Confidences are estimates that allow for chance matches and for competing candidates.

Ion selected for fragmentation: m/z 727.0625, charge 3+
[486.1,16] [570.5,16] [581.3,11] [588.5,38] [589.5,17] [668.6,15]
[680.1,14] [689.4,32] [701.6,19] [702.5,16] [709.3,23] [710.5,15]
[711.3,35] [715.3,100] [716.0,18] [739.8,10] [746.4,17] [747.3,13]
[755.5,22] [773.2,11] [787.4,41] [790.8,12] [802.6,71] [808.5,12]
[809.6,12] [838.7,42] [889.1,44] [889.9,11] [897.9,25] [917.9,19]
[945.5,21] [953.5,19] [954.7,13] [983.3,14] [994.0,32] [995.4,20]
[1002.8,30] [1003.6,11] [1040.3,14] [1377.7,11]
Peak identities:
| m/z | ion |
|---|---|
| 588.5 | y5 |
| 701.6 | y6 |
| 802.6 | y7 |
| 755.5 | y14^2 |
| 689.4 | b14^2 |
| 711.3 | y13-18^2 |
| 838.7 | y16-18^2 |
| 889.1 | y17-18^2 |
| 570.5 | y10^2 or y5-18 |
| 1002.8 | y9 or y19-17^2 |
Sequence: GTLLTALAELGHEATINEAVR (confidence 98%)
Error: +0.6 ppm | Share of listed intensity explained: 37% | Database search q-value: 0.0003 | Protein match: Aminopeptidase M1-A (Os02g0218200, Q6Z6L4) | Organism: Oryza sativa | Measured neutral mass: 2178.166 Da | Residues whose order the peaks leave open: G1-L7, A8-A14, N17-R21

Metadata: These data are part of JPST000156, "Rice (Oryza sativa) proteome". The sample was taken from Oryza sativa. Conditions of this sample: material: undifferentiated cultured cells; extract: tryptic digest. Digestion of the proteins employed trypsin. Instrument for these spectra: LTQ Orbitrap. Fragment m/z values are accurate only to about 0.5.